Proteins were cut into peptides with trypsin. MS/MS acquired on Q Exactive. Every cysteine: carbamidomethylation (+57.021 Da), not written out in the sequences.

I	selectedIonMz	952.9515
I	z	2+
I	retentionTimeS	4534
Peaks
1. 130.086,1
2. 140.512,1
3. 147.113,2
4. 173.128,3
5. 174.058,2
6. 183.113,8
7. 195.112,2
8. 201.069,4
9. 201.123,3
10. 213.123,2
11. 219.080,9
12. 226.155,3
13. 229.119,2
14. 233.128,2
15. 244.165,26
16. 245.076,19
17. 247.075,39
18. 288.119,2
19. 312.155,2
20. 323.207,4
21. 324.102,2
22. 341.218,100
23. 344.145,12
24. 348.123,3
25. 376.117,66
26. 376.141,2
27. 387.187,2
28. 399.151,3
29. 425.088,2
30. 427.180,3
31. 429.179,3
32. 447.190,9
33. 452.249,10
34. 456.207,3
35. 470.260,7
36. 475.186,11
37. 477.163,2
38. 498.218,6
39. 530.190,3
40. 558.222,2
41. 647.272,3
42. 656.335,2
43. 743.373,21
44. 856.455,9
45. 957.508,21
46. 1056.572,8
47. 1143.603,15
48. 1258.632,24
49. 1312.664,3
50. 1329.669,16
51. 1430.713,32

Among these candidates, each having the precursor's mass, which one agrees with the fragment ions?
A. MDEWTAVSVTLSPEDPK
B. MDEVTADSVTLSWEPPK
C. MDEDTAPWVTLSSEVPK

B, i.e. MDEVTADSVTLSWEPPK.

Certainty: 0.99
Interpreted peaks:
  130.086 y1-NH3
  147.113 y1
  173.128 int. VT-CO
  183.113 int. VT-H2O
  195.112 int. PP
  201.123 int. VT
  219.080 a2
  226.155 y2-H2O
  229.119 int. EV
  244.165 y2
  245.076 int. DE
  247.075 b2
  288.119 int. TAD
  323.207 y3-H2O
  341.218 y3
  344.145 int. DEV
  348.123 a3
  376.117 b3
  387.187 int. VTAD
  447.190 a4
  452.249 y4-H2O
  470.260 y4
  475.186 b4
  558.222 b5-H2O
  647.272 b6
  656.335 y5
  743.373 y6
  856.455 y7
  957.508 y8
  1056.572 y9
  1143.603 y10
  1258.632 y11
  1329.669 y12
  1430.713 y13